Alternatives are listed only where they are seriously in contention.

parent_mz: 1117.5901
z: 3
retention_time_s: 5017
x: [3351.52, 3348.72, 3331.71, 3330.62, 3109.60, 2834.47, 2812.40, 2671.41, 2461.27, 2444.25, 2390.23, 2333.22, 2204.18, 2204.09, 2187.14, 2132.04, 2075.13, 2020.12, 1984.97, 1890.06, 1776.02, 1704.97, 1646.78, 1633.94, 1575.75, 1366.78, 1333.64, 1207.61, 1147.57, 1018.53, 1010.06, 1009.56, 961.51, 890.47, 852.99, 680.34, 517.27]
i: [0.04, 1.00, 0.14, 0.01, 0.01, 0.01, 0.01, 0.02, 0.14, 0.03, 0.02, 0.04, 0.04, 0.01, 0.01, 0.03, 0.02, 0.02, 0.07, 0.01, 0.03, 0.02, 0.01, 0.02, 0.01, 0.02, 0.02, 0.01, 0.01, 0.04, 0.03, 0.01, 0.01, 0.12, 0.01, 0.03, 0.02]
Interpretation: LQALLNERPLAFPGLAANQGEEGAPLYQDVR [almost certain, 99%]
Mass error: +2.0 ppm; Bonds covered: 16 of 30; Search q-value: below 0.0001; From protein: Multiple inositol polyphosphate phosphatase 1 (LOC115193758, A0A673ZKG2); Measured neutral mass: 3349.748 Da; Stretches of unproven order: L1-Q2, A3-L5, N6-A11, P13-L15, P25-L26, Q28-R31
Peaks accounted for:
2461.27  b24
890.47  y7
1984.97  y19
2333.22  b22
1018.53  y9
2204.18  b21
2132.04  y20
1776.02  b17
1010.06  b19^2 M+1
2444.25  b24-NH3
680.34  y5
1704.97  b16
1333.64  y12
517.27  y4
1366.78  b12
2390.23  b23
2671.41  b26
2075.13  b20
1633.94  b15
1646.78  y15
961.51  y8
1890.06  b18
1009.56  b19^2
1575.75  y14
2834.47  b27
2812.40  y26
1147.57  y10
2187.14  b21-NH3
3109.60  y29
852.99  b16^2

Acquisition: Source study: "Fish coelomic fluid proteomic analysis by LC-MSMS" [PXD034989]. Proteins were cut into peptides with trypsin. Measured on timsTOF Pro.